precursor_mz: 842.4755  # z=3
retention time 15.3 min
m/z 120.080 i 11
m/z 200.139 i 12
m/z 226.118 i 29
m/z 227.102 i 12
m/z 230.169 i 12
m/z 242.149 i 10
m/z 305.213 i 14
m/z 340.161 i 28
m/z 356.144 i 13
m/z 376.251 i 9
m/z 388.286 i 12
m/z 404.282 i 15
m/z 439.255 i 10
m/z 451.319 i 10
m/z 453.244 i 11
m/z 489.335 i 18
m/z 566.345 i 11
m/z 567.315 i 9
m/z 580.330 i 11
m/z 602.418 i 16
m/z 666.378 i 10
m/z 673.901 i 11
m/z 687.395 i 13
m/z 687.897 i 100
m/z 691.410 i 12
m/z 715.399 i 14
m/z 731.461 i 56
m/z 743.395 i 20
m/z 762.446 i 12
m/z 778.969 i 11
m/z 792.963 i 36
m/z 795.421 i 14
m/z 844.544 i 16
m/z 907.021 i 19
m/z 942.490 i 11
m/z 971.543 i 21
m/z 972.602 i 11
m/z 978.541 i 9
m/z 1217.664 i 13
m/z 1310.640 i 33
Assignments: 120.080: immonium F | 305.213: whole tag | 340.161: int(PQN) | 356.144: int(EEP) | 404.282: b1+ | 439.255: int(PLVE) | 453.244: int(PQNL) | 567.315: y5-NH3+ | 666.378: b3+ | 687.897: b6++ | 792.963: b8++ | 795.421: b4+ | 907.021: b10++ | 942.490: b5+ | 971.543: b11++
Peptide matches:
1. (tmtpro)-VFDEFK(tmtpro)PLVEEPQNLI (firm, 99%)
Mods: a TMTpro tag on the N-terminus and a TMTpro tag on K6 | Calculated monoisotopic mass: 2524.4074 Da | Error: -1.1 ppm | Protein: Albumin (ALB, P02768) | Position in protein: 397-412 | Measured neutral mass: 2524.405 Da

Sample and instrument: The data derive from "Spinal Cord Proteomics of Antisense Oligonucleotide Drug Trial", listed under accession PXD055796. The origin of the sample is Homo sapiens. Protein cleavage by trypsin. Recorded with HCD fragmentation (instrument: Orbitrap Astral).